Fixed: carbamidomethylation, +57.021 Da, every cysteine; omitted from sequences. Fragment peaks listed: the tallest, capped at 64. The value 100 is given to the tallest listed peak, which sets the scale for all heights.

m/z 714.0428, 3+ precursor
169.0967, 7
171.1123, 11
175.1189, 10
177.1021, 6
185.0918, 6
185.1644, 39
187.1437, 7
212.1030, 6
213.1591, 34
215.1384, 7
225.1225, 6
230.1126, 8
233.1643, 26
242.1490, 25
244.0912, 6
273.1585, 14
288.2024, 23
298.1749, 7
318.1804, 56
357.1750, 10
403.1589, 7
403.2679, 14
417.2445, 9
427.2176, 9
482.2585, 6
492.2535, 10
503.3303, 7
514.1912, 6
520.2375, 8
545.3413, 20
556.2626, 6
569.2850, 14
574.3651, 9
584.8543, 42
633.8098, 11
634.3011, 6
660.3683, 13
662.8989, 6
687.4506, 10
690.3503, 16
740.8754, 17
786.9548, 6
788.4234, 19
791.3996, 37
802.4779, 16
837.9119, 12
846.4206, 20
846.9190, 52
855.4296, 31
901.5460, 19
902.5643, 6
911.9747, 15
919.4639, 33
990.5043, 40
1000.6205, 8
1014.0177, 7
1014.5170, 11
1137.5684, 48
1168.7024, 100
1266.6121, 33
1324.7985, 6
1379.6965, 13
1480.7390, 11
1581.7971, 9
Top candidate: LGFIQTTLEFAMQDKELR (prob. 99%)
Molecular formula: C96H154N24O29S | Monoisotopic mass: 2139.1034 Da | Precursor error: +1.5 ppm | Explained intensity: 57% | Backbone bonds with an ion: 17 of 17 | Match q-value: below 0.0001 | Source protein: UTP--glucose-1-phosphate uridylyltransferase (BATR1942_15735, A0ABM5M1Q4) | Residues: 259-276 | Precursor neutral mass: 2139.107 Da | Residues whose order the peaks leave open: none
Explained peaks: y1+ = 175.1189 | y2+ = 288.2024 | y3+ = 417.2445 | y4+ = 545.3413 | y6+ = 788.4234 | y7+ = 919.4639 | y8+ = 990.5043 | y9+ = 1137.5684 | y9++ = 569.2850 | y10+ = 1266.6121 | y10++ = 633.8098 | y11+ = 1379.6965 | y11++ = 690.3503 | y12++ = 740.8754 | y13+ = 1581.7971 | y13++ = 791.3996 | y14++ = 855.4296 | y15++ = 911.9747 | y17++ = 1014.0177 | b2+ = 171.1123 | b3+ = 318.1804 | b6+ = 660.3683 | b13+ = 1480.7390 | y14-H2O++ = 846.4206 | y14-NH3++ = 846.9190 | internal TL-CO = 187.1437 | internal QT-H2O = 212.1030 | internal TL = 215.1384 | internal QT = 230.1126 | internal IQ = 242.1490 | internal QD = 244.0912 | y17++ M+1 = 1014.5170

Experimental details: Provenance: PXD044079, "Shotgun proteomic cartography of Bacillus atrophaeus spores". Species: Bacillus atrophaeus ATCC 9372. Sample details: strain: ATCC 9372; material: spores; extract: SDS-PAGE single band, trypsin digest. The enzyme used for digestion was trypsin. The measurements were made on Q Exactive HF.